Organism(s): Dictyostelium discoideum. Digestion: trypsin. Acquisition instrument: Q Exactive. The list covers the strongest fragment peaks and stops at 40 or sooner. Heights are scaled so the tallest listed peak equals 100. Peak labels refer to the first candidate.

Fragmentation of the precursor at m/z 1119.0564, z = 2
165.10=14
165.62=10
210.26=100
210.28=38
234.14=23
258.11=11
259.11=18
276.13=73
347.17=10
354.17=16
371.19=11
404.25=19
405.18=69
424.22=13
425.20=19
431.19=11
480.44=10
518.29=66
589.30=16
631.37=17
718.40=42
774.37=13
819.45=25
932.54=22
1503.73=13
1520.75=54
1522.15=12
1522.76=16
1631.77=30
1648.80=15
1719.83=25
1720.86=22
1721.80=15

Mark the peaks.
234.14	y2
258.11	int. QE
259.11	b2-NH3
276.13	b2
371.19	int. QEL
404.25	y4
405.18	b3
518.29	y5
589.30	b5
631.37	y6
718.40	y7
774.37	b7
819.45	y8
932.54	y9
1503.73	y15-NH3
1520.75	y15
1631.77	y16-NH3
1648.80	y16
1719.83	b16

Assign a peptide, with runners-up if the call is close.
FQELAQGSTNNDLTSINGLSK (0.99)

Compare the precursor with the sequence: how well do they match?
Computed m/z 1119.0559, giving +0.5 ppm error.

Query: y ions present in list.
y2, y4, y5, y6, y7, y8, y9, y15 and y16.

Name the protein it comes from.
Calcium-dependent cell adhesion molecule 1 (cadA, P54657), residues 68 to 88.

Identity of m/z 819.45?
The peak at m/z 819.45 is the ion y8, which here means the last 8 residues (TSINGLSK), charge 1+.